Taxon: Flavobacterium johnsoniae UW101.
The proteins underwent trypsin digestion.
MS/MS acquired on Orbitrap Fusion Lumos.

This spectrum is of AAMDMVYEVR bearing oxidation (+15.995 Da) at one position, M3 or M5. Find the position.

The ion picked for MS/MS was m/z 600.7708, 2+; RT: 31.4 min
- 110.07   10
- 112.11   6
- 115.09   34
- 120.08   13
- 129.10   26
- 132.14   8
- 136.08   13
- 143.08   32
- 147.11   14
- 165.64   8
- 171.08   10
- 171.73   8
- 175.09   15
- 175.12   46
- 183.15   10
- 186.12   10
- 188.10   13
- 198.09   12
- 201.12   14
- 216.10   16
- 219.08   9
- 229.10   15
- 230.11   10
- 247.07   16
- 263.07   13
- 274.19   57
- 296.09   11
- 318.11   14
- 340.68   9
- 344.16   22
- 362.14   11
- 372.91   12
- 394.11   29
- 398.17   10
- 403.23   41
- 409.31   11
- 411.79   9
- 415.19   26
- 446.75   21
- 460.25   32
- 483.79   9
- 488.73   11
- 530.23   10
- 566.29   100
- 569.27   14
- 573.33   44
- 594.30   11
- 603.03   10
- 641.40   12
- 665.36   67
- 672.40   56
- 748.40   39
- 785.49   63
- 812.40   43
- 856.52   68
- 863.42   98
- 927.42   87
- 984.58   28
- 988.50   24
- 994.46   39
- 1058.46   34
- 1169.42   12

Site assignment: M5 (AAMDM(+15.99)VYEVR). Fits M5, not M3: y6 at 812.40 and y7 at 927.42.

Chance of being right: 99%
Matched peaks: 115.09 is a2; 136.08 is imm. Y; 143.08 is b2; 175.12 is y1; 274.19 is y2; 318.11 is int. AMD; 362.14 is int. DM(+15.99)V; 394.11 is int. MDM(+15.99); 403.23 is y3; 566.29 is y4; 665.36 is y5; 748.40 is y6-CH4SO; 812.40 is y6; 863.42 is y7-CH4SO; 927.42 is y7; 994.46 is y8-CH4SO; 1058.46 is y8